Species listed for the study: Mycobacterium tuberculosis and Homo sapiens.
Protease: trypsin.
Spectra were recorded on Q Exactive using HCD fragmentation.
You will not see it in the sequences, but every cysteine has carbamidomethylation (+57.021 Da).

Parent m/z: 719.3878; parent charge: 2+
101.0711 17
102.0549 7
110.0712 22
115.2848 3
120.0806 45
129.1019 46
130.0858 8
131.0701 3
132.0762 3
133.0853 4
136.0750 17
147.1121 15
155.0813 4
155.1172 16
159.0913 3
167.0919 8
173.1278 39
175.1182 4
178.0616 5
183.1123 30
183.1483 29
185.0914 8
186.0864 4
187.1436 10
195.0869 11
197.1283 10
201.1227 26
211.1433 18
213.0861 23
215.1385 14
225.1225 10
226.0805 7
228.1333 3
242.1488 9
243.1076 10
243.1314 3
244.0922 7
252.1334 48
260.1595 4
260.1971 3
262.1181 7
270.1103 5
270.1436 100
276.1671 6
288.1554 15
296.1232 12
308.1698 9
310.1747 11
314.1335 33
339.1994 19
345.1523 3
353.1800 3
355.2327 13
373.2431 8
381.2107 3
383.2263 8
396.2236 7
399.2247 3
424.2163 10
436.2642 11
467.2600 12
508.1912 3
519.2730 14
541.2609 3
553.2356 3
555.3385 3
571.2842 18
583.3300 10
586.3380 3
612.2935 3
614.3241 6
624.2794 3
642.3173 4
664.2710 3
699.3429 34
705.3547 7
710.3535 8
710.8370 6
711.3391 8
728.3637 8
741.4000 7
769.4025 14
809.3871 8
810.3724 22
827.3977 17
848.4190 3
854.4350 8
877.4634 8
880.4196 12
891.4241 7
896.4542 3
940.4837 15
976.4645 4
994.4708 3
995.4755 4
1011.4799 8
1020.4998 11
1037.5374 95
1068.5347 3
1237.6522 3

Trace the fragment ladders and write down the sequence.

Precursor at m/z 719.3878 and 2+, hence neutral mass 1436.761 Da.

y series from the C-terminal end, starting value H2O + H+ (19.018):
y1 147.1121: +128.0943 = K
y2 310.1747: +163.0626 = Y
y3 424.2163: +114.0416 = N
y4 571.2842: +147.0679 = F
y5 642.3173: +71.0331 = A
y6 699.3429: +57.0256 = G
y7 827.3977: +128.0548 = Q
y8 940.4837: +113.0860 = L/I
y9 1037.5374: +97.0537 = P
y11 1237.6522: +200.1148 = a gap that may be L/I + S, or T + V (this step gives no order)
Step from the final y ion to the whole peptide (MH+): 200.12 = a gap that may be L/I + S, or T + V (this step gives no order)

b series, N-terminal end first, starting from the mass of a proton (1.007):
b2 201.1227: +200.1154 = a gap that may be L/I + S, or T + V (this step gives no order)
b3 288.1554: +87.0327 = S

From b 288.1554, y 1037.5374 and the neutral mass: 113.08 = L/I

The steps fix [200.1154 Da]SLPLQGAFNYK, where a mass stands for residues that they leave open. Mass does not tell L from I, so L stands for either.

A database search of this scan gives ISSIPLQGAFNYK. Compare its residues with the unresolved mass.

The gap of 200.1154 is IS, calculated 200.116.
Calculated mass 1436.766 Da; observed 1436.761 Da.

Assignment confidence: secure, 99%
Fragment assignments:
147.1121	y1
310.1747	y2
424.2163	y3
571.2842	y4
642.3173	y5
699.3429	y6
827.3977	y7
940.4837	y8
1037.5374	y9
519.2730	y9^2
1237.6522	y11
201.1227	b2
288.1554	b3
129.1019	y1-18
130.0858	y1-17
810.3724	y7-17
183.1123	b2-18
270.1436	b3-18
383.2263	b4-18
173.1278	a2
260.1595	a3
183.1483	int IP-28
186.0864	int QG
211.1433	int IP
242.1488	int LQ
262.1181	int FN
339.1994	int PLQ
396.2236	int PLQG
467.2600	int PLQGA
614.3241	int PLQGAF
101.0711	Imm-Q
120.0806	Imm-F
136.0750	Imm-Y